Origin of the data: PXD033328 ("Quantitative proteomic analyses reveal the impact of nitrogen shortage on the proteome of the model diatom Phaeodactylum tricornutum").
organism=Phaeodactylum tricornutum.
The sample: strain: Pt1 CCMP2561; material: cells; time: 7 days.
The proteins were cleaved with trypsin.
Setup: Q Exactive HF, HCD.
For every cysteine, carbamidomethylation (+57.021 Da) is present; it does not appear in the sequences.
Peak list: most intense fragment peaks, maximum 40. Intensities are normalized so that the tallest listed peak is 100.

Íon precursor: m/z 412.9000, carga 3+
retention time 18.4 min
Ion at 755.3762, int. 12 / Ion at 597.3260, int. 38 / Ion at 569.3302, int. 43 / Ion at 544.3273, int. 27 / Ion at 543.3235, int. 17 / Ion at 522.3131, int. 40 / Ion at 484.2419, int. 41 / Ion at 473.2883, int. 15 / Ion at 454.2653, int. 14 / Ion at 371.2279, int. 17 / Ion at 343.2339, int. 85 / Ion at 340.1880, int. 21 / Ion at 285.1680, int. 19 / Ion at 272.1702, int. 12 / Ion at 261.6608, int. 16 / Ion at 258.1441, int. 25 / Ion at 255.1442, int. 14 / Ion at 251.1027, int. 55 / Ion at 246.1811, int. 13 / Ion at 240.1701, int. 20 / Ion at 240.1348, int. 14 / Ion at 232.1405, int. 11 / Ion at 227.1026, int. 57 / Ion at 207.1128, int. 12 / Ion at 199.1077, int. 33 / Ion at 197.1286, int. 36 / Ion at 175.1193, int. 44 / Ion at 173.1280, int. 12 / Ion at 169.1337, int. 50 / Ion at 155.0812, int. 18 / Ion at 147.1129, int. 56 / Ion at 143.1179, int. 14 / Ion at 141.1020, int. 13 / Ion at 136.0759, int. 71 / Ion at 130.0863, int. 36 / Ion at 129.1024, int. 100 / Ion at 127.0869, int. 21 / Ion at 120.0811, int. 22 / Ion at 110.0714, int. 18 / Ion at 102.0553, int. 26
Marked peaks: 102.0553 -> imm. E, 129.1024 -> y(1)-H2O, 130.0863 -> y(1)-NH3, 147.1129 -> y(1), 240.1348 -> b(2)-H2O, 246.1811 -> y(2), 258.1441 -> b(2), 285.1680 -> y(5)^2, 340.1880 -> int(PEI), 343.2339 -> y(3), 454.2653 -> y(4)-H2O, 484.2419 -> b(4), 569.3302 -> y(5), 597.3260 -> b(5)
Interpretation: KEPEIAPEPVK
Match confidence: 99%
Modifications: none
Error: +1.6 ppm
Bond coverage: 7 of 10
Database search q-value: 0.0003
Protein: Cathepsin propeptide inhibitor domain-containing protein (PHATRDRAFT_42494, B7FRH5)
Neutral mass: 1235.678 Da
Residues the ladder does not order: K1-E2, P3-E4, P7-E8